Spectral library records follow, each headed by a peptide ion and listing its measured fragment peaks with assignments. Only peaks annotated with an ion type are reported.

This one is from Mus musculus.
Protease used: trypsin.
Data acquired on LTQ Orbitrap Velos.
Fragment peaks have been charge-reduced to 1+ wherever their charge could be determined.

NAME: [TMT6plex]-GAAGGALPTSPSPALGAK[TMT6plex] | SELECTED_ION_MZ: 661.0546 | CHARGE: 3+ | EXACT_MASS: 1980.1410
#mass	norm. int.	Annotation
1012.58	10	b10
969.61	22	y8
925.54	10	b9
872.56	9	y7
785.52	35	y6
727.44	100	b7
688.47	7	y5
617.43	26	y4
614.36	54	b6
504.34	51	y3
393.27	29	y6++
376.28	12	y1
353.19	7	int. PSPA
230.18	13	tag ion
185.10	8	int. SP
169.10	10	int. PA
141.11	8	int. PA-CO
END
Conf.: 0.99

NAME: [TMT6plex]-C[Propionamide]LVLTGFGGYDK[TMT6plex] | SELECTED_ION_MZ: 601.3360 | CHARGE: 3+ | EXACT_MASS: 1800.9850
#mass	norm. int.	Annotation
972.49	15	y7
887.52	58	b6
768.41	84	y5
729.46	42	b4
711.39	35	y4
616.37	75	b3
517.30	26	b2
491.31	63	y2
376.28	47	y1
230.17	25	tag ion
136.08	45	imm Y
120.08	100	imm F
END
Conf.: 0.99

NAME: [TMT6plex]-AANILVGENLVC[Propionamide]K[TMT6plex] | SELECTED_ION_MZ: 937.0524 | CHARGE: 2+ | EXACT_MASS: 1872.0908
#mass	norm. int.	Annotation
1873.11	33	precursor
1274.74	23	y9
1224.72	17	b10
1161.65	28	y8
1111.63	22	b9
1062.58	49	y7
1005.55	6	y6
997.59	13	b8
969.60	4	a8
876.52	19	y5
868.55	9	b7
811.53	44	b6
762.48	10	y4
712.46	87	b5
684.46	9	a5
649.39	34	y3
599.37	79	b4
571.38	46	a4
550.32	71	y2
486.29	87	b3
458.30	8	a3
376.28	27	y1
372.24	21	b2
344.25	11	a2
301.21	39	b1
301.11	8	int. GEN
273.21	18	a1
230.17	100	tag ion
END
Conf.: 0.99

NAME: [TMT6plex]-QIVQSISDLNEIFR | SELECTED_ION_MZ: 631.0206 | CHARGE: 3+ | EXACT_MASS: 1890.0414
#mass	norm. int.	Annotation
993.50	100	y8
906.48	12	y7
791.43	38	y6
785.47	34	b5
767.46	18	b5-H2O
698.45	18	b4
678.35	30	y5
570.38	70	b3
471.31	45	b2
435.26	10	y3
175.12	15	y1
120.08	20	imm F
102.05	9	imm E
101.07	20	imm Q
END
Conf.: 0.99

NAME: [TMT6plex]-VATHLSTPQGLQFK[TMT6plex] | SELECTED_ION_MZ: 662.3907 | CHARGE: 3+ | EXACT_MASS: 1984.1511
#mass	norm. int.	Annotation
1234.73	6	y9
1046.63	100	y7
949.58	8	y6
939.56	24	b7
921.55	35	b7-H2O
838.51	18	b6
821.52	48	y5
820.50	17	b6-H2O
764.50	11	y4
751.47	14	b5
667.89	11	b11++
651.41	42	y3
638.39	57	b4
611.35	18	b10++
574.35	7	y8++
523.35	25	y2
515.31	8	y7-NH3++
501.33	10	b3
470.28	20	b7++
419.76	25	b6++
396.23	10	int. PQGL
376.28	17	y1
283.14	11	int. PQG
230.17	12	tag ion
226.12	15	int. PQ
END
Conf.: 0.99

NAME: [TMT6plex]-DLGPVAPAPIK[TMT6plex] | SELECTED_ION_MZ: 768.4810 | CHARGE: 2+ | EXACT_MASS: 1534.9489
#mass	norm. int.	Annotation
1535.98	96	precursor
1078.70	11	y9
1021.67	15	y8
950.57	14	b8
825.55	23	y6
782.47	57	b6
754.51	100	y5
711.43	62	b5
683.44	16	a5
612.36	11	b4
586.42	84	y3
515.31	41	b3
458.29	28	b2
430.29	20	a2
376.28	46	y1
345.20	46	b1
230.17	41	tag ion
END
Conf.: 0.99